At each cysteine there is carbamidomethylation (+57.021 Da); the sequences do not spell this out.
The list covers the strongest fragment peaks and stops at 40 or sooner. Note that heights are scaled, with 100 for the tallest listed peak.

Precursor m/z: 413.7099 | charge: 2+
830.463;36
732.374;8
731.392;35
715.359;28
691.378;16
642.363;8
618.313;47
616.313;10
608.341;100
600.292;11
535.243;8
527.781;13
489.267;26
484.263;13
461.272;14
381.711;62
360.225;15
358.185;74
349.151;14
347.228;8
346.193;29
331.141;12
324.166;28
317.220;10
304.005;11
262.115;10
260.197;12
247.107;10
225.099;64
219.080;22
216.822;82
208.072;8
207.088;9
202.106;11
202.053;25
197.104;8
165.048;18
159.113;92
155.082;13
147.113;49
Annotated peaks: y1 = 147.11; y2 = 260.20; y3 = 347.23; y4 = 461.27; y5 = 608.34; b2 = 219.08; y6-CH4SO = 691.38; b2-CH4SO = 155.08; b6-CH4SO = 616.31; parent-CH4SO++ = 381.71
Ranking:
  AM[Oxidation]FNSLK (0.99)
Modifications: oxidation on M2
Theoretical neutral mass: 825.4055 Da
Mass error: -0.3 ppm
Precursor neutral mass: 825.405 Da
Order taken from the database: A1-M2

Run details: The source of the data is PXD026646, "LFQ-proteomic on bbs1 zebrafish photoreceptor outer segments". Sample origin: Danio rerio. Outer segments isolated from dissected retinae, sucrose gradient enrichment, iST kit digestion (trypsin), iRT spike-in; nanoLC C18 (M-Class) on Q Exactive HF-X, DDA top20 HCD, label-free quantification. Recorded for this sample: material: photoreceptor outer segments (retina); genotype: wild type sibling; time: adult, 5 months; extract: sucrose gradient enriched outer segments. Digested with trypsin. Which fragmentation method? HCD.